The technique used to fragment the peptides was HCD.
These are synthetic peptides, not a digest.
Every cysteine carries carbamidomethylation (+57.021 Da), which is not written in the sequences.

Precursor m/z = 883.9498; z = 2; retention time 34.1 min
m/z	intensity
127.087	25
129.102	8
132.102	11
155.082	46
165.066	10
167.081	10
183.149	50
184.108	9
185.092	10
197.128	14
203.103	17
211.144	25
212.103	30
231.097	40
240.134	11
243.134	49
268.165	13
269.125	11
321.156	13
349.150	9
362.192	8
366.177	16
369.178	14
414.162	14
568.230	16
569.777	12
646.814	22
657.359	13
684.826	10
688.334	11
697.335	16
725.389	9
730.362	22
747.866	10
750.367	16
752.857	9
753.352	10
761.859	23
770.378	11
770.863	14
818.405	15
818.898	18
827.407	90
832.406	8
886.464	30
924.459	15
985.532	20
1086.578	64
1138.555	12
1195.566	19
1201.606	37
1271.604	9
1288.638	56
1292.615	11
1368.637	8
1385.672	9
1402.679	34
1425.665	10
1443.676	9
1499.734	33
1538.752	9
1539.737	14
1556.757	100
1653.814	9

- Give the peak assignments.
  PG-CO internal 127.087, y1 132.102, PG internal 155.082, a2 183.149, PN-CO internal 184.108, ET-CO internal 203.103, b2 211.144, PN internal 212.103, ET internal 231.097, PAA internal 240.134, y2-H2O 243.134, b3 268.165, GPN internal 269.125, y3 362.192, PGPN internal 366.177, PAAE internal 369.178, PNSD internal 414.162, y7 730.362, y14²⁺ 750.367, b16²⁺ 818.405, y16-NH3²⁺ 818.898, y16²⁺ 827.407, y8 886.464, y9 985.532, y10 1086.578, y11 1201.606, y12-NH3 1271.604, y12 1288.638, y13 1402.679, y14 1499.734, y15-H2O 1538.752, y15-NH3 1539.737, y15 1556.757, y16 1653.814

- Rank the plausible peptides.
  {"LPGPNSDTVRPAAETEL": "confident"}

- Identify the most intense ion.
  m/z 1556.757 is identified as y15, representing the last 15 residues (GPNSDTVRPAAETEL), charge 1+.

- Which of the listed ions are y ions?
  y1, y3, y7, y8, y9, y10, y11, y12, y13, y14, y15 and y16.

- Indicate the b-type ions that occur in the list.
  b2, b3 and b16.

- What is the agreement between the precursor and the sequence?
  The m/z calculates to 883.9496, so the error is +0.2 ppm.